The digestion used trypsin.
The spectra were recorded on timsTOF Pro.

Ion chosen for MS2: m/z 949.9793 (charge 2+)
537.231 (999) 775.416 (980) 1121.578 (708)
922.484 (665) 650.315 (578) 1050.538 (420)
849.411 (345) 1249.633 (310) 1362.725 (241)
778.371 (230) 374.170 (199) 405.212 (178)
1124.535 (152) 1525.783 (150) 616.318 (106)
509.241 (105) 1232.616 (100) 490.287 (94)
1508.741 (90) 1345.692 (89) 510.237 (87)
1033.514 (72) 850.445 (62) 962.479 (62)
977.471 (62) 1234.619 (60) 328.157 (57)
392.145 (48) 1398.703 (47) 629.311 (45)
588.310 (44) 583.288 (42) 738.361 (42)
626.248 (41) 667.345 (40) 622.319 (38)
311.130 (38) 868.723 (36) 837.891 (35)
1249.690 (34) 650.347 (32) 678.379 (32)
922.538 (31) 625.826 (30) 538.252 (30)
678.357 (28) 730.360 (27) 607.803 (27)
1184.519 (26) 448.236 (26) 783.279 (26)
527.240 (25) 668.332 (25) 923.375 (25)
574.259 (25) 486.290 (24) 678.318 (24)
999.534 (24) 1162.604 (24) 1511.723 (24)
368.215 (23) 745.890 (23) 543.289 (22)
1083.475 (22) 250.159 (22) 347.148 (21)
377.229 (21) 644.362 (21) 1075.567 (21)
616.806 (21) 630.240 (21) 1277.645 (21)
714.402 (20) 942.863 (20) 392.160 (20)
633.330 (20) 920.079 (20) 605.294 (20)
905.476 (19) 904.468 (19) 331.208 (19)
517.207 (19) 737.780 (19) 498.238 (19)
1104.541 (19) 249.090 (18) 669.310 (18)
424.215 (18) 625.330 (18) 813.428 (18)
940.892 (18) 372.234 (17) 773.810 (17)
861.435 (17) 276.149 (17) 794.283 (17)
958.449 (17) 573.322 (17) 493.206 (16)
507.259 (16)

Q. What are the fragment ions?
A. 537.231 = b4; 775.416 = y7; 1121.578 = y10; 922.484 = y8; 650.315 = b5; 1050.538 = y9; 849.411 = b7; 1249.633 = y11; 1362.725 = y12; 778.371 = b6; 374.170 = b3; 405.212 = internal YLQ; 1124.535 = b9; 1525.783 = y13; 616.318 = y11-H2O^2+; 509.241 = a4; 1232.616 = y11-NH3; 490.287 = y4; 1508.741 = y13-NH3; 1345.692 = y12-NH3; 1033.514 = y9-NH3; 977.471 = b8; 328.157 = internal QAQ; 629.311 = internal PSTTLE; 622.319 = a5; 678.357 = y6; 616.806 = y11-NH3^2+; 905.476 = y8-H2O isotope; 904.468 = y8-H2O; 1104.541 = y10-NH3; 573.322 = y5-H2O

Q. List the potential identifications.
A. [Gln->pyro-Glu]-QYVYLQAQFPSTTLEK [99%]

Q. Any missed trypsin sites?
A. Count: 0.

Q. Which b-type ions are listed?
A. b3, b4, b5, b6, b7, b8 and b9.

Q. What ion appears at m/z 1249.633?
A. At m/z 1249.633: y11, corresponding to the last 11 residues (QAQFPSTTLEK), charge 1+.